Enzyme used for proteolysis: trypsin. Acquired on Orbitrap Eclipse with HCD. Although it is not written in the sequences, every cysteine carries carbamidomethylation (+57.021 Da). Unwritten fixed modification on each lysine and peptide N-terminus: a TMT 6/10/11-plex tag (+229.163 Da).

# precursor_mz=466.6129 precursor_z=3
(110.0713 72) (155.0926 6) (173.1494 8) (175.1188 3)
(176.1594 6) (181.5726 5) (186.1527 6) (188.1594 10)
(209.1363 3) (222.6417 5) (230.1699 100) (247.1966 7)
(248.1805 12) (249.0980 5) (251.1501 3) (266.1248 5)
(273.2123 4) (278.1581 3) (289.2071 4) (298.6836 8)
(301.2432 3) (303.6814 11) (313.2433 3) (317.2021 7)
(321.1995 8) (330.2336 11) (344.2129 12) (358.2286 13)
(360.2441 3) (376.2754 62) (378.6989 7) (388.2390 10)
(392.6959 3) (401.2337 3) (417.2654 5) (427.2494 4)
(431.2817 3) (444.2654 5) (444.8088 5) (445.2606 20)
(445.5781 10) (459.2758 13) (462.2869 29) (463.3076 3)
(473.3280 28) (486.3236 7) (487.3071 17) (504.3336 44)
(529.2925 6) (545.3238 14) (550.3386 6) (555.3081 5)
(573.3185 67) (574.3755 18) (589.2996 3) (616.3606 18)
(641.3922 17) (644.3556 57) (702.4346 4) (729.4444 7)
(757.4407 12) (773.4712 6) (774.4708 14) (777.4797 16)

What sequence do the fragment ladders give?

Precursor m/z 466.6129, charge 3+, neutral mass 1396.817 Da.

We read the y series from the C-terminus, starting from water plus a proton (19.018):
y1 376.2754: +357.2576 = K(+229.16)
y2 504.3336: +128.0582 = Q
y3 641.3922: +137.0586 = H
Final y -> MH+: 756.43 = a stretch of undetermined residues

With a proton (1.007) as the starting point, the b ladder from the N-terminus reads:
b1 344.2129: +343.2056 = N with the terminal +229.16
b2 445.2606: +101.0477 = T
b3 573.3185: +128.0579 = Q
b4 644.3556: +71.0371 = A
b5 757.4407: +113.0851 = L/I
Delta mass, final b ion to full peptide (MH+ minus water): 622.37 = a stretch of undetermined residues

The sequence assigned to this spectrum is NTQAIHQK, and its computed mass is 1396.819 Da. These steps cannot tell L from I.

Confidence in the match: 0.99
Ions assigned: 376.2754 -> y1; 504.3336 -> y2; 641.3922 -> y3; 321.1995 -> y3 2+; 344.2129 -> b1; 445.2606 -> b2; 573.3185 -> b3; 644.3556 -> b4; 757.4407 -> b5; 486.3236 -> y2-H2O; 487.3071 -> y2-NH3; 427.2494 -> b2-H2O; 555.3081 -> b3-H2O; 417.2654 -> a2; 545.3238 -> a3; 616.3606 -> a4; 729.4444 -> a5; 251.1501 -> internal-IH; 266.1248 -> internal-HQ; 110.0713 -> Imm-H; 230.1699 -> cleaved tag